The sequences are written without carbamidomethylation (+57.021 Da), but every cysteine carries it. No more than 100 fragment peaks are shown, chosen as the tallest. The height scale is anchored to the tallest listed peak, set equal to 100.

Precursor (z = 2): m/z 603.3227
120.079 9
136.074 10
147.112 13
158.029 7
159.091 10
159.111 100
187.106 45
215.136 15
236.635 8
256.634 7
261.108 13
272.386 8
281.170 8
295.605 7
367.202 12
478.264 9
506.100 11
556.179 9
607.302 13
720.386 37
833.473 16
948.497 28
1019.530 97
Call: SVADLIESMLK, high
Formula: C52H92N12O18S; Explained intensity: 73%; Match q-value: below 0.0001; Source protein: L-lactate dehydrogenase B chain (LDHB, P07195); Location: 256-266; Taxon: Homo sapiens; Peptide ends: one end was not made by the enzyme
Matched peaks: 147.112: y_1, 159.111: a_2, 187.106: b_2, 478.264: y_4, 607.302: y_5, 720.386: y_6, 833.473: y_7, 948.497: y_8, 1019.530: y_9

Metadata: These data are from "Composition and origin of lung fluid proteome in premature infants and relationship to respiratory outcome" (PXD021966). The sample under study is from Homo sapiens. Sample details: material: tracheal aspirate; clinical group: intubated premature infant with lung injury. The protease used was trypsin. Acquisition details: instrument Q Exactive, fragmentation HCD.